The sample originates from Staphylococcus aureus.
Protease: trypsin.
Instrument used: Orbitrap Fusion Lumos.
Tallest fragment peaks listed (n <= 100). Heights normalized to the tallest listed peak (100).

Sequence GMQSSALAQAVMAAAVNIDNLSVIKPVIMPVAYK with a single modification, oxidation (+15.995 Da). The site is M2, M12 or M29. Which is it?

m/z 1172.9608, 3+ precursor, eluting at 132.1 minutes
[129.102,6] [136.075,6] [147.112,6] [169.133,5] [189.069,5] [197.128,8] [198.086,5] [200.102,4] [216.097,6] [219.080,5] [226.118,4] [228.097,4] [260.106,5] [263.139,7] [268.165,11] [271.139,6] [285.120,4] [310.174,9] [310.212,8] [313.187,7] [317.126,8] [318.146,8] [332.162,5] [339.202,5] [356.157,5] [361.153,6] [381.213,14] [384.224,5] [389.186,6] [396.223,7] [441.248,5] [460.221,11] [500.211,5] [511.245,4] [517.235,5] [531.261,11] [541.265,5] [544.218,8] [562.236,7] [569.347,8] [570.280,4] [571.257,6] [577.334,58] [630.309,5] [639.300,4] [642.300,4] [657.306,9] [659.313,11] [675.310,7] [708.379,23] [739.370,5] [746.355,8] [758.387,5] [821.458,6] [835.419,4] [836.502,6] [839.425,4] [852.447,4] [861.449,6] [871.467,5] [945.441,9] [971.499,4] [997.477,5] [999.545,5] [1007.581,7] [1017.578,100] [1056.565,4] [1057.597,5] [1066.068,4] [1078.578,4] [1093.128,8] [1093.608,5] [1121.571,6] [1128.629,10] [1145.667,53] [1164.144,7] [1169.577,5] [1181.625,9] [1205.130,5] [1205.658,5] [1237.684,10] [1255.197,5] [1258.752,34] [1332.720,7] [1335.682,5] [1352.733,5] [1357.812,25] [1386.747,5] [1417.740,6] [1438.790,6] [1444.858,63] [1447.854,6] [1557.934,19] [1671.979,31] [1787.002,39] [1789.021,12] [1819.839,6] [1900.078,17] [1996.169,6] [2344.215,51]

It sits on M12: GMQSSALAQAVM[Oxidation]AAAVNIDNLSVIKPVIMPVAYK. The observation of b3 at 317.126, b8 at 746.355 and b10 at 945.441 is consistent with M12 and inconsistent with M2. y9 at 1017.578, y10 at 1145.667 and y13 at 1444.858 will fit M12 but will not fit M29.

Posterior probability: 99%
Interpreted peaks:
| m/z | ion |
|---|---|
| 129.10 | y1-18 |
| 136.08 | imm(Y) |
| 147.11 | y1 |
| 169.13 | PV-28 internal |
| 189.07 | b2 |
| 197.13 | PV internal |
| 198.09 | QS-18 internal |
| 200.10 | AQ internal |
| 216.10 | QS internal |
| 219.08 | M[Oxidation]A internal |
| 260.11 | MQ internal |
| 268.17 | PVA internal |
| 271.14 | AQA internal |
| 310.17 | y2 |
| 310.21 | PVI internal |
| 313.19 | LAQ internal |
| 317.13 | b3 |
| 318.15 | AVM[Oxidation] internal |
| 361.15 | M[Oxidation]AAA internal |
| 381.21 | y3 |
| 384.22 | ALAQ internal |
| 389.19 | AVM[Oxidation]A internal |
| 441.25 | PVIM internal |
| 544.22 | b6-18 |
| 562.24 | b6 |
| 577.33 | y5 |
| 657.31 | b7-18 |
| 675.31 | b7 |
| 708.38 | y6 |
| 746.36 | b8 |
| 821.46 | y7 |
| 836.50 | y15(2+) |
| 945.44 | b10 |
| 1007.58 | y18(2+) |
| 1017.58 | y9 |
| 1128.63 | y10-17 |
| 1145.67 | y10 |
| 1258.75 | y11 |
| 1357.81 | y12 |
| 1444.86 | y13 |
| 1557.93 | y14 |
| 1671.98 | y15 |
| 1787.00 | y16 |
| 1900.08 | y17 |